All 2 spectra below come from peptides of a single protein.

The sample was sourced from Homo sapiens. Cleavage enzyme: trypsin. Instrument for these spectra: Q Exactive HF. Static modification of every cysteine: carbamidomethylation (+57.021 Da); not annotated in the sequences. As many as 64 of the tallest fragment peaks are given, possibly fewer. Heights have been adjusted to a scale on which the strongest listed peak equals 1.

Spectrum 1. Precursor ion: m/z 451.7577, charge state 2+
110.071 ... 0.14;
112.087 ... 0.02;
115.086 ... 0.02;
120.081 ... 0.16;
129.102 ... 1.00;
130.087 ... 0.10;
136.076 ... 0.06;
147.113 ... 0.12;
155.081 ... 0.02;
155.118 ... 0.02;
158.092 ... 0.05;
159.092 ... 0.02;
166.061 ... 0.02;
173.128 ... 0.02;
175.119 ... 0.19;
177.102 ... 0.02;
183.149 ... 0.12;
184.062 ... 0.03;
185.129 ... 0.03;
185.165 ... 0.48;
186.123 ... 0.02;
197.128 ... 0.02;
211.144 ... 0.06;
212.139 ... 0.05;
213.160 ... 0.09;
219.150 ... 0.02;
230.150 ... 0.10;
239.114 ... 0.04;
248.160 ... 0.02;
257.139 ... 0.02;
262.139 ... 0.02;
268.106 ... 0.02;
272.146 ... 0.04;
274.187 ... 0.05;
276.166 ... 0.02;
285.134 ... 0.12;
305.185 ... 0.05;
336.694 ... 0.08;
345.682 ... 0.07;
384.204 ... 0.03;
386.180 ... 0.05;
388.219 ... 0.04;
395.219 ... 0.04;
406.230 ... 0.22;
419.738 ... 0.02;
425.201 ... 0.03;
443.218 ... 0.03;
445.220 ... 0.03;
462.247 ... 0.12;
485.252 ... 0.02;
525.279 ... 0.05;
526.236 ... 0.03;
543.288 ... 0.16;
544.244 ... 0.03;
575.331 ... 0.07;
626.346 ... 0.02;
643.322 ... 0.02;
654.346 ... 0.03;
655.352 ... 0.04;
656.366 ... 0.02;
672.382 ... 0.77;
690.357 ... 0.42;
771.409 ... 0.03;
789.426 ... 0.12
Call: LVFHTGTK (prob. 99%)
Ions assigned: 147.113 = y1 | 248.160 = y2 | 305.185 = y3 | 406.230 = y4 | 543.288 = y5 | 272.146 = y5²⁺ | 690.357 = y6 | 345.682 = y6²⁺ | 789.426 = y7 | 395.219 = y7²⁺ | 213.160 = b2 | 655.352 = b6 | 129.102 = y1-H2O | 130.087 = y1-NH3 | 230.150 = y2-H2O | 388.219 = y4-H2O | 525.279 = y5-H2O | 771.409 = y7-H2O | 185.165 = a2 | 239.114 = int(HT) | 257.139 = int(FH-CO) | 285.134 = int(FH) | 384.204 = int(VFH) | 386.180 = int(FHT) | 485.252 = int(VFHT) | 110.071 = H immonium | 120.081 = F immonium

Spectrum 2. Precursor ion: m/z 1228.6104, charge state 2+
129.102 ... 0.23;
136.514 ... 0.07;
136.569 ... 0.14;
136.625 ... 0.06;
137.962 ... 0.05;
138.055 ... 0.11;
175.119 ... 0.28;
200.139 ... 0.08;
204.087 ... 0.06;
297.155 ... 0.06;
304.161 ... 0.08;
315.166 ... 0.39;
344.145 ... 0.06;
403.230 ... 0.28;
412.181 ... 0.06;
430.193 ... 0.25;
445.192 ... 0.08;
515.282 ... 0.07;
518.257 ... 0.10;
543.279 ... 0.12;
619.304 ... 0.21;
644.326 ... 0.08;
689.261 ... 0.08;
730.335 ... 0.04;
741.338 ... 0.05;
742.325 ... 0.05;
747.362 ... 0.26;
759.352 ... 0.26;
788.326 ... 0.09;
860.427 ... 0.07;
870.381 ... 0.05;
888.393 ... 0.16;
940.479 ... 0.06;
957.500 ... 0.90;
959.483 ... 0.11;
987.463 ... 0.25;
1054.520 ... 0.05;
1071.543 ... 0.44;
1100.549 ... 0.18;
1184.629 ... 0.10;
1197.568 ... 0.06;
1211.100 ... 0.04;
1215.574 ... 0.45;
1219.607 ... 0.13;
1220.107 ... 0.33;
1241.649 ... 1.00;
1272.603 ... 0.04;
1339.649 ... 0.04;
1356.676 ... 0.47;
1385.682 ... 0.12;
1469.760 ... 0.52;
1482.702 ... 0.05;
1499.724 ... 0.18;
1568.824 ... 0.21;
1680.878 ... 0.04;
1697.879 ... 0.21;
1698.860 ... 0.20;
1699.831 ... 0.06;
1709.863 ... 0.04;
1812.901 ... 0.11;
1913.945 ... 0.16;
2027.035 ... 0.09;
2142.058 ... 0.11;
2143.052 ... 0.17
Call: KAN(deam)DITDEVLDGLNPIQTDVER (prob. 99%)
Ions assigned: 175.119 = y1 | 304.161 = y2 | 403.230 = y3 | 518.257 = y4 | 619.304 = y5 | 747.362 = y6 | 957.500 = y8 | 1071.543 = y9 | 1184.629 = y10 | 1241.649 = y11 | 1356.676 = y12 | 1469.760 = y13 | 1568.824 = y14 | 1697.879 = y15 | 1812.901 = y16 | 1913.945 = y17 | 2027.035 = y18 | 2142.058 = y19 | 200.139 = b2 | 315.166 = b3 | 430.193 = b4 | 543.279 = b5 | 644.326 = b6 | 759.352 = b7 | 888.393 = b8 | 987.463 = b9 | 1100.549 = b10 | 1215.574 = b11 | 1272.603 = b12 | 1385.682 = b13 | 1499.724 = b14 | 1709.863 = b16 | 730.335 = y6-NH3 | 940.479 = y8-NH3 | 1054.520 = y9-NH3 | 1339.649 = y12-NH3 | 297.155 = b3-H2O | 412.181 = b4-H2O | 741.338 = b7-H2O | 742.325 = b7-NH3 | 870.381 = b8-H2O | 1197.568 = b11-H2O | 1482.702 = b14-NH3 | 515.282 = a5 | 1219.607 = precursor-H2O²⁺ | 1220.107 = precursor-NH3²⁺ | 344.145 = int(N(deam)DI) | 445.192 = int(N(deam)DIT) | 2143.052 = y19 isotope

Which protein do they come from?
Laminin subunit alpha-3 (LAMA3, Q16787).